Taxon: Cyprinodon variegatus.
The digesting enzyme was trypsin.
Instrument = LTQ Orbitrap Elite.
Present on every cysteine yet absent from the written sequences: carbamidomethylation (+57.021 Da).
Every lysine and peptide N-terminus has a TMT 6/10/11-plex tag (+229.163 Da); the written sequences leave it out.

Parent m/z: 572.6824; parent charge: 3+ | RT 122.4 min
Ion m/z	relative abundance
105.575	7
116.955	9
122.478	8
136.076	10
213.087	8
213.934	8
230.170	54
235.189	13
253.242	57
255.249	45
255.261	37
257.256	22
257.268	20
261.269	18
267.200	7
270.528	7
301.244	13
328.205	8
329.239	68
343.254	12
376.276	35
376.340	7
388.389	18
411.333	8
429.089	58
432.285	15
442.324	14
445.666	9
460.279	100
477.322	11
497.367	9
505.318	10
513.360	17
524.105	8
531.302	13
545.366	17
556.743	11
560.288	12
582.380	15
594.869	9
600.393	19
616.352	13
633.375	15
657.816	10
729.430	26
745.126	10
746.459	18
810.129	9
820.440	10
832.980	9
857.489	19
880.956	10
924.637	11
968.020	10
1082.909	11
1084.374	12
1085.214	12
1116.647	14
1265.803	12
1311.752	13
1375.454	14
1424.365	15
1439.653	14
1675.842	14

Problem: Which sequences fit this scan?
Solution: LVASEQLLQEK
Conf.: confident, 99%
Also possible: none

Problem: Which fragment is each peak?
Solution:
  230.170 cleaved tag
  376.276 y_1
  729.430 b_5
  600.393 b_4
  857.489 b_6
  746.459 y_4
  513.360 b_3
  633.375 y_3
  582.380 b_4-H2O
  1116.647 y_7
  442.324 b_2
  616.352 y_3-NH3
  343.254 b_1
  505.318 y_2